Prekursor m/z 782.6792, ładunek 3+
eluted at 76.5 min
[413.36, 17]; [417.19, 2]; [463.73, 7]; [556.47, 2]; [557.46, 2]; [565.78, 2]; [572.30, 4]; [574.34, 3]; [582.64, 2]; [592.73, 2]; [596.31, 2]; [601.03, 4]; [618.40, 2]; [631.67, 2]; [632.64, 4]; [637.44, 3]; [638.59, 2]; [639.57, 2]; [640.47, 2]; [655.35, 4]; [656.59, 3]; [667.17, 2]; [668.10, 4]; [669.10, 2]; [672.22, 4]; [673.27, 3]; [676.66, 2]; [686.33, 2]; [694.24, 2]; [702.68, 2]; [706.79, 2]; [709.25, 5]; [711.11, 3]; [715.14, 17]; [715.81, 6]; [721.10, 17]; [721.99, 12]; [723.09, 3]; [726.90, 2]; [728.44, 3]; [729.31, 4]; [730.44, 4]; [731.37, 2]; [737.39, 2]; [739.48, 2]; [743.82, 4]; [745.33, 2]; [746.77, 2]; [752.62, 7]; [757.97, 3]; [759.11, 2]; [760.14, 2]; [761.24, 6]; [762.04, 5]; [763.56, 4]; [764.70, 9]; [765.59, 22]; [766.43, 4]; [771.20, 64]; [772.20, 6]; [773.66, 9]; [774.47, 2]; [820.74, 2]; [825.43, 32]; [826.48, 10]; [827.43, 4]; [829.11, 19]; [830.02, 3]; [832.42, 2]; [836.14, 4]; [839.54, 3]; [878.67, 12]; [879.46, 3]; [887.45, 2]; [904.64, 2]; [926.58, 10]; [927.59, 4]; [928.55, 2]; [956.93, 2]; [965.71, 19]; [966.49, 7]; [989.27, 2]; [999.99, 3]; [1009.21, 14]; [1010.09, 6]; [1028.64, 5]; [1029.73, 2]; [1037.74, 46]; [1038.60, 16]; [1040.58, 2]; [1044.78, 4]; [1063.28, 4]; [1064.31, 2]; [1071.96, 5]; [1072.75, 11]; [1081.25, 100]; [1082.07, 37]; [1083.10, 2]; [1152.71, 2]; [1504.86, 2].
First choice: GQSGSC[Propionamide]VDVNEC[Carbamidomethyl]LTPGVC[Carbamidomethyl]AHGK 90%
Modified residues: propionamide on C6, carbamidomethylation on C12 and carbamidomethylation on C18 | Formula: C93H152N30O35S3 | Calculated mass: 2345.0199 Da | Backbone bonds with an ion: 11 of 21 | Protein match: Latent-transforming growth factor beta-binding protein 2 (LTBP2, Q14767) | Species: Homo sapiens | Order not fixed by the main ion series: G1-Q2, V9-L13, G16-V17, C18-K22
Peak assignments:
y5 572.30
y7 728.44
y8 825.43
y8²⁺ 413.36
y9 926.58
y14²⁺ 771.20
y15²⁺ 829.11
y16²⁺ 878.67
y17²⁺ 965.71
y18²⁺ 1009.21
y19²⁺ 1037.74
y20²⁺ 1081.25
y20³⁺ 721.10
y8 M+1 826.48
y9 M+1 927.59

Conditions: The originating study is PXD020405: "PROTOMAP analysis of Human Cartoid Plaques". The biological source of the sample is Homo sapiens. The sample: material: carotid atherosclerotic plaque tissue; clinical group: carotid atherosclerosis; method: SDS-PAGE in-gel tryptic digest, label-free LC-MS/MS; fraction: gel band 1. Digestion: trypsin. Fragmentation | CID. Fragments were measured at unit resolution, so match them within 0.5 m/z.